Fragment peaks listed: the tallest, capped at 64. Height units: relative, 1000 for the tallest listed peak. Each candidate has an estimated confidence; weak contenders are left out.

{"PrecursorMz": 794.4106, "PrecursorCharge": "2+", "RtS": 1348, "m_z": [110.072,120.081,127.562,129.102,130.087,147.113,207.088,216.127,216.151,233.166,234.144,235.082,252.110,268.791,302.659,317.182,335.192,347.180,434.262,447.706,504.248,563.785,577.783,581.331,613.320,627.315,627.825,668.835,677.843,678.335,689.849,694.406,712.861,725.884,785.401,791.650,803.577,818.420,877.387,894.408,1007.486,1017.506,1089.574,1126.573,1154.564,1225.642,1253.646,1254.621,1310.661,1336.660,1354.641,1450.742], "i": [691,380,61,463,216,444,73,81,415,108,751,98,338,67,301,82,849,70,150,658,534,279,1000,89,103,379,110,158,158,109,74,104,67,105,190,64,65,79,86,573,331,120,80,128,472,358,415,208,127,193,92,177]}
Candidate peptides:
#1 HNLEREDIFVTSK, confident
Elemental formula: C69H110N20O23; Error: +0.9 ppm; Share of listed intensity explained: 76%; Bonds covered: 8 of 12; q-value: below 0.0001; Source protein: Aldo keto reductase family 1 member B4 (EmuJ_000156400, A0A087VZW9); Species: Echinococcus multilocularis; Precursor neutral mass: 1586.807 Da
Peaks accounted for: 110.072 = immonium H; 120.081 = immonium F; 129.102 = y(1)-H2O; 130.087 = y(1)-NH3; 147.113 = y(1); 234.144 = y(2); 235.082 = b(2)-NH3; 252.110 = b(2); 317.182 = y(3)-H2O; 335.192 = y(3); 347.180 = b(3)-H2O; 434.262 = y(4); 447.706 = b(7) 2+; 504.248 = b(8) 2+; 577.783 = b(9) 2+; 581.331 = y(5); 627.315 = b(10) 2+; 668.835 = b(11)-H2O 2+; 677.843 = b(11) 2+; 694.406 = y(6); 725.884 = y(12) 2+; 785.401 = precursor-H2O 2+; 877.387 = b(7)-NH3; 894.408 = b(7); 1007.486 = b(8); 1154.564 = b(9); 1253.646 = b(10); 1336.660 = b(11)-H2O; 1450.742 = y(12)

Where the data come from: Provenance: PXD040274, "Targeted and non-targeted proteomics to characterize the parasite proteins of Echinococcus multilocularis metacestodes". organism=Echinococcus multilocularis. Experimental condition: material: metacestode vesicle tissue; method: nanoLC C18, Q Exactive, data-dependent label-free. Enzyme used for proteolysis: trypsin. Ion dissociation was performed by HCD.